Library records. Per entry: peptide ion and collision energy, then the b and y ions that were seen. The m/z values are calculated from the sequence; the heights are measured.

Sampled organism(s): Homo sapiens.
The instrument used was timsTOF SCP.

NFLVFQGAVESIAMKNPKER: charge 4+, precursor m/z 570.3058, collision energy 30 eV
<pre>
(262.119 26) "b2"
(265.158 85) "y4++"
(304.162 55) "y2"
(375.203 75) "b3"
(386.227 65) "y6++"
(451.747 62) "y7++"
(474.271 62) "b4"
(487.266 79) "y8++"
(529.309 58) "y4"
(543.808 65) "y9++"
(587.324 66) "y10++"
(643.352 51) "y5"
(651.845 100) "y11++"
(701.380 75) "y12++"
(765.409 55) "y14++"
(771.447 42) "y6"
(806.420 58) "b7"
(829.438 56) "y15++"
(877.457 36) "b8"
(902.488 35) "y7"
(902.972 45) "y16++"
(973.525 42) "y8"
(1173.641 39) "y10"
</pre>

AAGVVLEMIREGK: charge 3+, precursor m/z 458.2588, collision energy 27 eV
<pre>
(489.278 83) "y4"
(537.802 81) "y9++"
(615.847 90) "y11++"
(733.403 87) "y6"
(862.445 100) "y7"
(975.529 44) "y8"
(1074.598 67) "y9"
</pre>

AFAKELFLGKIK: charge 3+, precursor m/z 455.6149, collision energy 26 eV
<pre>
(219.113 62) "b2"
(290.150 67) "b3"
(445.313 100) "y4"
(538.347 72) "y9++"
(547.287 59) "b5"
(558.397 48) "y5"
(573.866 64) "y10++"
(660.372 34) "b6"
(705.466 43) "y6"
(807.440 22) "b7"
</pre>

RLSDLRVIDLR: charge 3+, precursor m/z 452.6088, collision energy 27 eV
<pre>
(288.203 100) "y2"
(308.195 46) "y5++"
(357.224 43) "b3"
(371.222 86) "b6++"
(386.245 41) "y6++"
(403.230 43) "y3"
(420.756 55) "b7++"
(442.787 81) "y7++"
(472.251 79) "b4"
(516.314 26) "y4"
(534.812 74) "b9++"
(585.336 39) "b5"
(615.382 23) "y5"
</pre>

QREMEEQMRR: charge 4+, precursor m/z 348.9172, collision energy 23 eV
<pre>
(360.185 52) "y5++"
(414.210 38) "b3"
(424.706 100) "y6++"
(462.261 36) "y3"
(466.201 31) "b7++"
(554.747 36) "y8++"
(674.293 7) "b5"
</pre>

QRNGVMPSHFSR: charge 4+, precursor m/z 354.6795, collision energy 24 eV
<pre>
(262.151 50) "y2"
(273.643 50) "y4++"
(285.167 56) "b2"
(365.685 96) "y6++"
(392.200 28) "b7++"
(399.210 52) "b3"
(409.219 100) "y3"
(456.231 33) "b4"
(546.278 55) "y4"
(555.300 72) "b5"
(633.310 50) "y5"
(730.363 44) "y6"
</pre>

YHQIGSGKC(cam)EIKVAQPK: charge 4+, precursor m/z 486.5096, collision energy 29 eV
<pre>
(244.166 46) "y2"
(301.130 100) "b2"
(372.177 13) "b7++"
(392.258 27) "y7++"
(429.188 54) "b3"
(443.261 8) "y4"
(536.795 24) "y9++"
(542.272 50) "b4"
(542.330 50) "y5"
(599.294 20) "b5"
(600.842 55) "y10++"
(670.425 19) "y6"
(701.351 12) "b12++"
(701.380 22) "y13++"
(743.347 11) "b7"
(750.885 21) "b13++"
(783.509 11) "y7"
(871.442 10) "b8"
</pre>

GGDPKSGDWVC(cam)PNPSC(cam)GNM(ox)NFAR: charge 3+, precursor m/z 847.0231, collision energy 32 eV
<pre>
(230.077 39) "b3"
(393.224 36) "y3"
(450.696 39) "b9++"
(493.203 14) "y8++"
(500.230 54) "b10++"
(507.267 20) "y4"
(542.257 20) "b6"
(580.245 13) "b11++"
(585.245 100) "y10++"
(654.303 18) "y5"
(685.793 36) "b13++"
(690.793 91) "y12++"
(714.305 38) "b8"
(734.320 28) "b14++"
(768.346 6) "y6"
(770.808 62) "y13++"
(777.836 33) "b15++"
(825.367 13) "y7"
(900.385 12) "b9"
(913.382 31) "y15++"
(985.398 27) "y8"
(999.406 15) "y17++"
(999.453 27) "b10"
(1072.430 24) "y9"
(1159.484 24) "b11"
(1169.483 20) "y10"
(1283.526 20) "y11"
</pre>

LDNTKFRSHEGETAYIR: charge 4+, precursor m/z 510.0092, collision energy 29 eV
<pre>
(226.137 15) "y3++"
(229.118 26) "b2"
(261.655 33) "y4++"
(288.203 35) "y2"
(343.161 4) "b3"
(405.211 23) "y7++"
(444.209 24) "b4"
(451.266 99) "y3"
(481.756 24) "b8++"
(522.303 100) "y4"
(538.262 33) "y9++"
(550.286 46) "b9++"
(572.304 15) "b5"
(623.351 55) "y5"
(643.318 25) "b11++"
(659.829 29) "y11++"
(707.839 31) "b12++"
(719.372 16) "b6"
(733.363 23) "y12++"
(752.394 31) "y6"
(758.363 22) "b13++"
(793.882 27) "b14++"
(797.410 28) "y13++"
(809.415 39) "y7"
(847.934 26) "y14++"
(904.956 26) "y15++"
(938.458 13) "y8"
(1075.517 8) "y9"
(1162.549 19) "y10"
</pre>

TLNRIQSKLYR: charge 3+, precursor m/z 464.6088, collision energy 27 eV
<pre>
(215.139 20) "b2"
(329.182 20) "b3"
(338.182 42) "y2"
(451.266 100) "y3"
(454.272 49) "y7++"
(485.283 92) "b4"
(532.322 55) "y8++"
(579.361 59) "y4"
(589.344 99) "y9++"
(598.367 33) "b5"
(645.886 96) "y10++"
(666.393 20) "y5"
(726.426 38) "b6"
(794.452 28) "y6"
(813.458 43) "b7"
(907.536 32) "y7"
</pre>

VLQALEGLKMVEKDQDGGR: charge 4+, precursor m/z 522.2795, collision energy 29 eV
<pre>
(213.160 46) "b2"
(289.162 56) "y3"
(341.218 55) "b3"
(388.188 66) "y7++"
(404.189 79) "y4"
(412.255 52) "b4"
(532.247 25) "y5"
(567.764 90) "y10++"
(631.812 85) "y11++"
(647.274 46) "y6"
(716.864 100) "y13++"
(775.369 46) "y7"
(781.386 89) "y14++"
(837.928 22) "y15++"
(873.446 49) "y16++"
(904.412 39) "y8"
(1003.480 29) "y9"
</pre>

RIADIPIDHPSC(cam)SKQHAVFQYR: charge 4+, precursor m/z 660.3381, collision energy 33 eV
<pre>
(333.700 62) "b6++"
(341.230 26) "b3"
(456.257 69) "b4"
(460.741 70) "y7++"
(466.241 88) "y3"
(516.285 61) "b9++"
(569.341 42) "b5"
(588.817 51) "y9++"
(613.309 46) "y4"
(712.349 100) "y11++"
(712.378 52) "y5"
(755.865 98) "y12++"
(779.477 24) "b7"
(783.415 58) "y6"
(795.906 55) "b14++"
(804.391 35) "y13++"
(894.504 48) "b8"
(920.474 21) "y7"
(930.434 78) "y15++"
(1031.563 18) "b9"
</pre>

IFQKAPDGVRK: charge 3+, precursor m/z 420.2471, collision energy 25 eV
<pre>
(303.214 41) "y2"
(336.195 72) "y6++"
(389.218 15) "b3"
(435.761 46) "y8++"
(459.304 69) "y4"
(499.791 71) "y9++"
(573.325 41) "y10++"
(574.331 100) "y5"
(671.383 93) "y6"
(742.421 66) "y7"
(870.516 55) "y8"
</pre>